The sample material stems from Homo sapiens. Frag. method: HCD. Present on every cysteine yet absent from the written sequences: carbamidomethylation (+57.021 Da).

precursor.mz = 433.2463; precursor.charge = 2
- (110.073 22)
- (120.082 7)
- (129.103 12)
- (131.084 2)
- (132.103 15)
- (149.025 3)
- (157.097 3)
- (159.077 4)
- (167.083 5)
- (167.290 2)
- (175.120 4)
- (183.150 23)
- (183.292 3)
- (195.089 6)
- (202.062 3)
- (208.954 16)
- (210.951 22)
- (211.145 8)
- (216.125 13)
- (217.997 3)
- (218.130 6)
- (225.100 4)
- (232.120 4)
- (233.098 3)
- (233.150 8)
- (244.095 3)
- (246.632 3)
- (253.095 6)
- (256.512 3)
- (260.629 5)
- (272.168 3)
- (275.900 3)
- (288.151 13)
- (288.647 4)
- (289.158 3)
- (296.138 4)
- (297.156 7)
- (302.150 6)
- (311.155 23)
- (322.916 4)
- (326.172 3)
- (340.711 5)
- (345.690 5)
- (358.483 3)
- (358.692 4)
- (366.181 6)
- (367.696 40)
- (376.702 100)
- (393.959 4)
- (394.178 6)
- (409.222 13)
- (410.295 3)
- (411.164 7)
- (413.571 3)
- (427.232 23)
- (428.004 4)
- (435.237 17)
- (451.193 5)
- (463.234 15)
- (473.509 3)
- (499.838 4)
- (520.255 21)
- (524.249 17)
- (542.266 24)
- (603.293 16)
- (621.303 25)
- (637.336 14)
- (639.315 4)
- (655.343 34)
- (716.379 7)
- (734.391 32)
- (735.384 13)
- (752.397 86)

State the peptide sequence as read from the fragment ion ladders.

The precursor ion at m/z 433.2463 carries charge 2+, so its neutral mass is 864.478 Da.

From the C-terminus, the y series, with water plus one proton (19.018) as its origin:
y1 132.103: +113.085 = L/I
y2 233.150: +101.047 = T
y4 427.232: +194.082 = a mass that would fit G + H
y5 542.266: +115.034 = D
y6 655.343: +113.077 = L/I
y7 752.397: +97.054 = P
Going from the last y ion to the whole peptide (MH+): 113.09 = L/I

The b ions, taken from the N-terminus, build up from a proton (1.007):
b2 211.145: +210.138 = a mass that would fit L/I + P
b 734.391: +523.246 = a stretch of undetermined residues
Final b -> MH+ less water: 113.08 = L/I

Result: LPLD[194.082]TL, incomplete where a mass is shown. L is written for L/I.

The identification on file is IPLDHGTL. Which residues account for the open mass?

Gap 194.082 -> HG (194.080)
The peptide's calculated mass is 864.471 Da.

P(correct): 0.99
Explained peaks: 376.702 (y7++) | 752.397 (y7) | 367.696 (b7++) | 655.343 (y6) | 734.391 (b7) | 621.303 (internal PLDHGT) | 542.266 (y5) | 427.232 (y4) | 183.150 (a2) | 110.073 (imm. H) | 520.255 (internal PLDHG) | 524.249 (y5-H2O) | 463.234 (internal PLDH) | 132.103 (y1) | 637.336 (y6-H2O) | 409.222 (y4-H2O) | 233.150 (y2) | 211.145 (b2) | 716.379 (b7-H2O) | 411.164 (internal DHGT) | 366.181 (internal LDH) | 195.089 (internal HG) | 253.095 (internal DH) | 225.100 (internal DH-CO) | 296.138 (internal HGT) | 159.077 (internal GT) | 358.692 (b7-H2O++) | 326.172 (internal PLD) | 131.084 (internal GT-CO)